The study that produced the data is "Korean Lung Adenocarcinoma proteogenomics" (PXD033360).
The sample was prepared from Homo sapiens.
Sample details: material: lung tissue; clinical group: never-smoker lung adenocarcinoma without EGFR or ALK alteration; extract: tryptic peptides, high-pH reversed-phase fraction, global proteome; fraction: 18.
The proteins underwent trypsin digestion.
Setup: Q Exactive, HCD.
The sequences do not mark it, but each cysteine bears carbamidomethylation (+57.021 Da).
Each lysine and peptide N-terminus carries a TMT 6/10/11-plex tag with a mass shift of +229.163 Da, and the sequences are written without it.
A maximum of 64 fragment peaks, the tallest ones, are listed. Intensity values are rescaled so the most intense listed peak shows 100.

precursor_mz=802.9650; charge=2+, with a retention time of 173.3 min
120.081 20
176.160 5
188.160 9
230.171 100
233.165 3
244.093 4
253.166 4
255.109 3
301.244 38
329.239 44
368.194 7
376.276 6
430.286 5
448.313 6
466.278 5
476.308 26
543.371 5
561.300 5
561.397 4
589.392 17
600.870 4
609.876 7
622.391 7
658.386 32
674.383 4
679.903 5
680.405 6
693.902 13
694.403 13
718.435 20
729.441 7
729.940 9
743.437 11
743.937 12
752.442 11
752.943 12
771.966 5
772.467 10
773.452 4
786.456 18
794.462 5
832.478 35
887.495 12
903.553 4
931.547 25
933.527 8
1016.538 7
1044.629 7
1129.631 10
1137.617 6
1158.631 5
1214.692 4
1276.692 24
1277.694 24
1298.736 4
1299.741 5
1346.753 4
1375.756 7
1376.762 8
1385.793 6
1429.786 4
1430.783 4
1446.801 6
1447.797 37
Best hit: VFLENVIRDAVT
Probability correct: 99%
Other contenders: nothing close
Calculated monoisotopic mass: 1603.9136 Da
Share of listed intensity explained: 68%
Cleavages seen: 11 of 11
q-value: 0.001
Protein match: Histone H4 (H4C1, P62805)
Taxon: Homo sapiens
Precursor neutral mass: 1603.915 Da
Termini: one end was not made by the enzyme
Stretches of unproven order: none
Assignments: 230.171 cleaved tag, 329.239 b(1), 301.244 a(1), 832.478 b(5), 658.386 b(9)^2, 476.308 b(2), 931.547 b(6), 1277.694 y(11)+i, 1276.692 y(11), 718.435 b(4), 120.081 immonium F, 589.392 b(3), 694.403 b(10)^2+i, 693.902 b(10)^2, 887.495 y(8), 743.937 b(11)^2+i, 743.437 b(11)^2, 1129.631 y(10), 1016.538 y(9), 1044.629 b(7), 448.313 a(2), 561.300 y(5), 1299.741 b(9)-17+i, 1298.736 b(9)-17, 600.870 b(8)^2, 244.093 int(EN), 773.452 y(7), 561.397 a(3), 674.383 y(6), 903.553 a(6)